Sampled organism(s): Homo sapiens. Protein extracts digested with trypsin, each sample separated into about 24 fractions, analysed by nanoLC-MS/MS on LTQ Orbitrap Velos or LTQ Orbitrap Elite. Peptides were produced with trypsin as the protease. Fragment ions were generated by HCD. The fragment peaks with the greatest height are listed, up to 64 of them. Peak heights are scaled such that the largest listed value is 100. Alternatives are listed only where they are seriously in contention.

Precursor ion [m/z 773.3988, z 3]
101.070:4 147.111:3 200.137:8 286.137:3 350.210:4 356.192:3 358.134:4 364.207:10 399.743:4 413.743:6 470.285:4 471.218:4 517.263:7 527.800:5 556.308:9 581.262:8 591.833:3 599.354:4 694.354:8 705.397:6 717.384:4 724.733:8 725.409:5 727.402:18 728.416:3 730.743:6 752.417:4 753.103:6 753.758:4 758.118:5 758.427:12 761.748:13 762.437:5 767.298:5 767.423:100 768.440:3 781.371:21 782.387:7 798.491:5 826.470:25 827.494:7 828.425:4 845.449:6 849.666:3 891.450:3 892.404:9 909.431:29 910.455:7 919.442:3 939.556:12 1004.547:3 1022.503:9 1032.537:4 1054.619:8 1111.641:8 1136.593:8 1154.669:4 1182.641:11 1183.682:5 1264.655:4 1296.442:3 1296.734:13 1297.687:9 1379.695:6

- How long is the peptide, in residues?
  Residue count: 21.

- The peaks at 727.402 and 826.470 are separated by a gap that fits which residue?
  Delta = 99.068; match: valine (V) (residue mass 99.068).

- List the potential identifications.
  LSRELQVLDGANIQSIM[+15.9949]ASEK - 0.99

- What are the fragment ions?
  101.070: imm(Q)
147.111: y1
286.137: int(LDG)
356.192: int(NIQ)
358.134: int(DGAN)
364.207: b6²⁺
413.743: b7²⁺
470.285: b8²⁺
517.263: y5-CH4SO
527.800: b9²⁺
556.308: b10²⁺
581.262: y5
591.833: b11²⁺
599.354: b5
694.354: y6
705.397: b13²⁺
727.402: b6
781.371: y7
826.470: b7
892.404: y8-NH3
909.431: y8
939.556: b8
1022.503: y9
1182.641: b11

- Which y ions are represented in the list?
  y1, y5, y6, y7, y8 and y9.

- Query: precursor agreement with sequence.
  Calculation gives m/z 773.4055, hence an error of -8.7 ppm.

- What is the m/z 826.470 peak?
  m/z 826.470 is due to b7, that is, the first 7 residues (LSRELQV), charge 1+.